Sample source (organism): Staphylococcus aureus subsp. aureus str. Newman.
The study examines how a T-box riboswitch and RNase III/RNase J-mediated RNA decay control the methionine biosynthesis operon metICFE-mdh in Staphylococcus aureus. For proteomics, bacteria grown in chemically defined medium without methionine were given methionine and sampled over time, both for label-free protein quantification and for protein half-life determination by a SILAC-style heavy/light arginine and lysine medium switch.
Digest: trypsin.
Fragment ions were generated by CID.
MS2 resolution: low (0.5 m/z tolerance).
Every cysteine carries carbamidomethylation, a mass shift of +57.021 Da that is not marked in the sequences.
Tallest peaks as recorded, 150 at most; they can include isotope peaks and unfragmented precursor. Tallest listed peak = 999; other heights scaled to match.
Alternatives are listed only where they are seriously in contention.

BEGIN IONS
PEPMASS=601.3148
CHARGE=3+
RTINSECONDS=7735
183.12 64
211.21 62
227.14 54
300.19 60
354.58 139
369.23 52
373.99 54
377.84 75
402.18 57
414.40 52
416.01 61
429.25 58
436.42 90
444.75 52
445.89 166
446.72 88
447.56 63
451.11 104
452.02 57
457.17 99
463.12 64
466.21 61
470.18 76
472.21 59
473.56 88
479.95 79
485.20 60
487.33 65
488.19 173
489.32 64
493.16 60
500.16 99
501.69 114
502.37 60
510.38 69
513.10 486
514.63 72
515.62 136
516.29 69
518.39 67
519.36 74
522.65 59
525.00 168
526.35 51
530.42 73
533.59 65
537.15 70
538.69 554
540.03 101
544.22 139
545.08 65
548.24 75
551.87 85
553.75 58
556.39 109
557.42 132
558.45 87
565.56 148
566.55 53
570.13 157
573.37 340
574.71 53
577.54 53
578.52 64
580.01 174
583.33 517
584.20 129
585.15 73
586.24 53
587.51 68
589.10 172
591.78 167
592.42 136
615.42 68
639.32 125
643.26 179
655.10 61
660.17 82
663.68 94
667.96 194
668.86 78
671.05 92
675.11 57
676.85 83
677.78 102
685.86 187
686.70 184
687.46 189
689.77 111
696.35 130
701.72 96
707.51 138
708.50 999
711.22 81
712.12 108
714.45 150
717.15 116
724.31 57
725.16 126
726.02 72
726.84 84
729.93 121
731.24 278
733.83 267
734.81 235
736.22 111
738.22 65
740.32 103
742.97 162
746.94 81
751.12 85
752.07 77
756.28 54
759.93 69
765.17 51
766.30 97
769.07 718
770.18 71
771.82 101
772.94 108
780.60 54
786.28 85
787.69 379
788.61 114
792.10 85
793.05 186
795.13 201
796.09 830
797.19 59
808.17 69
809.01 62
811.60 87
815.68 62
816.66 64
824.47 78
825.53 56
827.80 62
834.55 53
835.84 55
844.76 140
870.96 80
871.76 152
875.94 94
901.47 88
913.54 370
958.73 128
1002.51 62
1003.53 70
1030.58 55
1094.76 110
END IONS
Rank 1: LWENMGLSYPELITK(+8)
P(correct): 30%
Precursor neutral mass: 1800.923 Da
Marked peaks:
  708.50 y6
  538.69 b9-H2O^2
  731.24 b6
  687.46 y12^2
  958.73 y8
  436.42 y7^2
  300.19 b2
  429.25 b3
  369.23 y3